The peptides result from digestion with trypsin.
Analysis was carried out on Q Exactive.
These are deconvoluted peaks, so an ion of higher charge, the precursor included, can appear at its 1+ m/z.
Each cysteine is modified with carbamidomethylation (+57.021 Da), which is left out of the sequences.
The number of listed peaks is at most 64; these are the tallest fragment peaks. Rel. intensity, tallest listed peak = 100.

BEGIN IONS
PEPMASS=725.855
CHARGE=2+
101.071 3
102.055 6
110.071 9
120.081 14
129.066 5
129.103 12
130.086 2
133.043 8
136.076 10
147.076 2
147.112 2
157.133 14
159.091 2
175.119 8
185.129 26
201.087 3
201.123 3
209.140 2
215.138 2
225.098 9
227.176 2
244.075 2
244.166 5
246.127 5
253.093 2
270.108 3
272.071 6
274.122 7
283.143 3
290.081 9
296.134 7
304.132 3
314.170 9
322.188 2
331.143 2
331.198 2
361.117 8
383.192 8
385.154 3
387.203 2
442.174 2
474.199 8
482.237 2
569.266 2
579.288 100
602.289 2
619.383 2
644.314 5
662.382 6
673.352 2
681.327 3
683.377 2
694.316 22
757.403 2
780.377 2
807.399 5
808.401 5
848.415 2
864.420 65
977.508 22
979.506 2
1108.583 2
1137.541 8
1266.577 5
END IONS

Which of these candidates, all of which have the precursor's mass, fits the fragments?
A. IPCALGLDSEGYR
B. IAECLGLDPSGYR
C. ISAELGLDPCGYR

B; IAECLGLDPSGYR.

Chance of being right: 99%
Peak assignments: y5+ 579.29, y8+ 864.42, b2+ 185.13, y9+ 977.51, y6+ 694.32, a2+ 157.13, Imm-Y 136.08, EC internal 290.08, b3+ 314.17, y10+ 1137.54, AEC internal 361.12, y1+ 175.12, Imm-C(cam) 133.04, b4+ 474.20, GLDP internal 383.19, CL internal 274.12, EC-H2O internal 272.07, Imm-E 102.06, y11+ 1266.58, CL-CO internal 246.13, b6+ 644.31, y7+ 807.40, AE internal 201.09, CLG internal 331.14, y4+ 482.24, b7+ 757.40, y10++ 569.27